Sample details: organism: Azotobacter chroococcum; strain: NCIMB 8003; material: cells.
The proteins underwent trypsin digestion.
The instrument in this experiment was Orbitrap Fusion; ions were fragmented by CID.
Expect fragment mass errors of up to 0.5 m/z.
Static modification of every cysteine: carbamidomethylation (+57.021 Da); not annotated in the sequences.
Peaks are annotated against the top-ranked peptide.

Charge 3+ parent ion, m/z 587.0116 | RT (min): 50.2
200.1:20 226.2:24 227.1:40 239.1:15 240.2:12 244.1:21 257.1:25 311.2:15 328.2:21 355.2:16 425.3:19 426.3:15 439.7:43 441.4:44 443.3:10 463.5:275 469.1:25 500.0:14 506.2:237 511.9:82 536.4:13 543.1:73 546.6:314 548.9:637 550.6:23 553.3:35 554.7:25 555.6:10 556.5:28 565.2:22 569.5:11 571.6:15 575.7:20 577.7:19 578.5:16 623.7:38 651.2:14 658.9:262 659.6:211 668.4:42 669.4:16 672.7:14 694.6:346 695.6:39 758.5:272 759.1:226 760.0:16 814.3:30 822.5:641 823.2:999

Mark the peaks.
244.1 is y2 | 668.4 is y7 | 441.4 is b7^2 | 546.6 is b9^2 | 623.7 is b11^2 | 658.9 is b12^2 | 694.6 is b13^2 | 463.5 is b13^3 | 758.5 is b14^2 | 506.2 is b14^3 | 822.5 is b15^2 | 548.9 is b15^3 | 226.2 is y2-18 | 227.1 is y2-17 | 553.3 is y6-18 | 669.4 is y7 iso1

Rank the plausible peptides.
RVEINLRPLPGAAQQP (99%)

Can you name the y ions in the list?
y2 and y7.

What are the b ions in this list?
b7, b9, b11, b12, b13, b14 and b15.

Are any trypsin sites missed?
1 (after R1).